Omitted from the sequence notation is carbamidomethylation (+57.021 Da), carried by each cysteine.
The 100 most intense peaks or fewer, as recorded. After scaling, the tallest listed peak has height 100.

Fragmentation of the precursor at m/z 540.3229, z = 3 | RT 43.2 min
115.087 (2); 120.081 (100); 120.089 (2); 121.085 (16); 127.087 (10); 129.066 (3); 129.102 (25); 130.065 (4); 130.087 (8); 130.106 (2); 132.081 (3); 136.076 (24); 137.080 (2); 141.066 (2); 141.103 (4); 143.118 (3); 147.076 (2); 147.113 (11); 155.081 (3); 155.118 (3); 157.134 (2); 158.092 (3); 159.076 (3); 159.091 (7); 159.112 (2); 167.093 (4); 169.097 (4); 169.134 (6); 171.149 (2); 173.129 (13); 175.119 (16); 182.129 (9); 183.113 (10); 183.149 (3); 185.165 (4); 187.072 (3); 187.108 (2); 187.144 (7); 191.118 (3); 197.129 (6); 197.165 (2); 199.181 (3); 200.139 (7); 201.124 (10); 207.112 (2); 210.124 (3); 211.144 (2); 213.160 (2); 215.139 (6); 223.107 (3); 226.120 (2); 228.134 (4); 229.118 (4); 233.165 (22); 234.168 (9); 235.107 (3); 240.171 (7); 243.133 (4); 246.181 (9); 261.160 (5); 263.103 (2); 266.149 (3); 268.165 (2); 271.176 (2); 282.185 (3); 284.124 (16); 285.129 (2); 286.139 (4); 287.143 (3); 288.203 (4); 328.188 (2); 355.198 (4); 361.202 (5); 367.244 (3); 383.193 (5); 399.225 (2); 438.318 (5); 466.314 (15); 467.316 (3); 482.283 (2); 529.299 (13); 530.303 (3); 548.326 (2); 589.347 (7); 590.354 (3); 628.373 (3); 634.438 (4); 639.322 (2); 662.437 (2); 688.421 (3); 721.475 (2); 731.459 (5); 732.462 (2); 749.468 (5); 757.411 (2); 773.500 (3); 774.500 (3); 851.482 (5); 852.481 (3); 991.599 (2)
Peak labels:
129.102: y1-H2O
130.087: y1-NH3
130.106: y1-H2O isotope
147.113: y1
175.119: b3-H2O(2+)
246.181: y2
282.185: b5(2+)
367.244: b3
438.318: a4
466.314: b4
467.316: b4 isotope
529.299: y5
530.303: y5 isotope
628.373: y6
634.438: a6
662.437: b6
721.475: a7
731.459: b7-H2O
732.462: b7-H2O isotope
749.468: b7
757.411: y7
991.599: b9
ID: RPLVPVSIEVPADVK (prob. 99%)
Elemental formula: C74H127N19O21
Calculated monoisotopic mass: 1617.9454 Da
Explained intensity: 24%
Backbone bonds with an ion: 10 of 14
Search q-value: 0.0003
Observed mass: 1617.947 Da
Order taken from the database: R1-L3, P11-D13

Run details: The digesting enzyme was trypsin. Fragmented using HCD.